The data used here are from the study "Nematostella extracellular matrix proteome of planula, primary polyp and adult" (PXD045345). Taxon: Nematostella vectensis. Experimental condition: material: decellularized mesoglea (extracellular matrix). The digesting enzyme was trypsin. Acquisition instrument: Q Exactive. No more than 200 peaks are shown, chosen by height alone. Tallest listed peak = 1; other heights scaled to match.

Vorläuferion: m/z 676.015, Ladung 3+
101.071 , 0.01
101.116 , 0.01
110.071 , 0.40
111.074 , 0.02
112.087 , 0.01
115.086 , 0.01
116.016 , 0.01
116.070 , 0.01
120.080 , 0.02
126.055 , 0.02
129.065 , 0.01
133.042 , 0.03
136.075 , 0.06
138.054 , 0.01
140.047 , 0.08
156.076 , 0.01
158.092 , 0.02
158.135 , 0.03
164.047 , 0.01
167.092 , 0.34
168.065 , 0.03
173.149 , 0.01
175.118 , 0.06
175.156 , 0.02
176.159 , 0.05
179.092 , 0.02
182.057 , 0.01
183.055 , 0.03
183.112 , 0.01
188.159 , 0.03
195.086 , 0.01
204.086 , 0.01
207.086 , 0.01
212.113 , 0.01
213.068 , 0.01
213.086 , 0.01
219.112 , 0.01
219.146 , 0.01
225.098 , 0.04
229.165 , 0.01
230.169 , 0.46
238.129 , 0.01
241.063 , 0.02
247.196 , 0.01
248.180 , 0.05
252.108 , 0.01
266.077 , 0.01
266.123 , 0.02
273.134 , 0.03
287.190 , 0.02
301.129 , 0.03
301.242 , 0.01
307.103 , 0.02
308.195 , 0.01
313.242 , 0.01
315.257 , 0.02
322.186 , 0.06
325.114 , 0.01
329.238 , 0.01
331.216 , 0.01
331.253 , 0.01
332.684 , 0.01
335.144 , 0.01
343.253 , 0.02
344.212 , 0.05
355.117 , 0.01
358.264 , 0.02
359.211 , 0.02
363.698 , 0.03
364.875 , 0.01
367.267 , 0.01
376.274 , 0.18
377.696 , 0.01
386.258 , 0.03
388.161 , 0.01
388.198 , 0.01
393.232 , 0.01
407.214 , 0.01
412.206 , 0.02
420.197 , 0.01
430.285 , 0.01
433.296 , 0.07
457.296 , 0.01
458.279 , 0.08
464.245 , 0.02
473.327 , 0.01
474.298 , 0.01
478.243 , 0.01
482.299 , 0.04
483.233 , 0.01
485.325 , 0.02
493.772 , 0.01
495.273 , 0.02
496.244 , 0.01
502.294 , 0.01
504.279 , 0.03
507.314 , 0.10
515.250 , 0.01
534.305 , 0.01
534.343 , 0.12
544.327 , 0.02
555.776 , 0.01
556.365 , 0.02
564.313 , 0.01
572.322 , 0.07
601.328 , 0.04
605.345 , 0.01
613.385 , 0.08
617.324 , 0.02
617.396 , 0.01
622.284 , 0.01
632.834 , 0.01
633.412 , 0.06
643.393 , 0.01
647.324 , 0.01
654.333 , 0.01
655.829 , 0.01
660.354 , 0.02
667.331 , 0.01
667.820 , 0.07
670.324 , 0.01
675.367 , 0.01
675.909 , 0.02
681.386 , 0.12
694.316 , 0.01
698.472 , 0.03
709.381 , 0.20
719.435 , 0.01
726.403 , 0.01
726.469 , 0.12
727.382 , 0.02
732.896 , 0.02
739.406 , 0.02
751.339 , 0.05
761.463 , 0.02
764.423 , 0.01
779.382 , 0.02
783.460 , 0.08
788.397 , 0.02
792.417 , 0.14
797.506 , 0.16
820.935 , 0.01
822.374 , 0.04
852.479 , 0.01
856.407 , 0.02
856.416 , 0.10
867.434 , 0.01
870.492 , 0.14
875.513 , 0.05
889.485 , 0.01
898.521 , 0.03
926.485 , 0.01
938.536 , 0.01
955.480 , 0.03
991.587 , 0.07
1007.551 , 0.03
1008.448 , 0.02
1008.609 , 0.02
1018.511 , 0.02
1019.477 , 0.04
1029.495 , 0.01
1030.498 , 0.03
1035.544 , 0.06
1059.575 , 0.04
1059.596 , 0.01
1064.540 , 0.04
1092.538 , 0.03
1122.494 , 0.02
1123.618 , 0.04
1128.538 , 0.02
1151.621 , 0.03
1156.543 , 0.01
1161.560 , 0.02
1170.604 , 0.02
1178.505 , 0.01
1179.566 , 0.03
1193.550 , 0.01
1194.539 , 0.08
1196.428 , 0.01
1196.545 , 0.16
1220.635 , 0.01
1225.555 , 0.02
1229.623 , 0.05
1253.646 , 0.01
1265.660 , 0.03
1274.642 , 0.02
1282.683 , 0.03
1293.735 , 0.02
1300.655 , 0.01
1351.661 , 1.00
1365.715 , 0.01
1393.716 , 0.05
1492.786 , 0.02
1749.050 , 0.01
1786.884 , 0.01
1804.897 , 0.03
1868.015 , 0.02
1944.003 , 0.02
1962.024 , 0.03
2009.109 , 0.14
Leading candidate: [TMT6plex]-IDNHM[Oxidation]YHSLYMK[TMT6plex], probability 0.99
Cleavages seen: 10 of 11
Source protein: Ribosomal protein L19 (NEMVEDRAFT_v1g248539, A7T1P0)
Organism: Nematostella vectensis
Precursor neutral mass: 2025.023 Da
Residues the ladder does not order: L9-Y10
Explained peaks:
y1: 376.27
y2: 507.31
y4: 783.46
y5: 870.49
y6: 1007.55
y6++: 504.28
y7: 1170.60
b1: 343.25
b2: 458.28
b3: 572.32
b4: 709.38
b5: 856.42
b6: 1019.48
b7: 1156.54
b8++: 622.28
y1-H2O: 358.26
y5-H2O: 852.48
y6-H2O++: 495.27
y8-CH4SO: 1253.65
b5-CH4SO: 792.42
b5-NH3++: 420.20
b6-CH4SO: 955.48
b7-CH4SO: 1092.54
b8-CH4SO: 1179.57
b8-H2O: 1225.56
a1: 315.26
a2: 430.29
a3: 544.33
a4: 681.39
a7: 1128.54
internal YHS: 388.16
imm. H: 110.07
imm. Y: 136.08
whole tag: 230.17
imm. H iso1: 111.07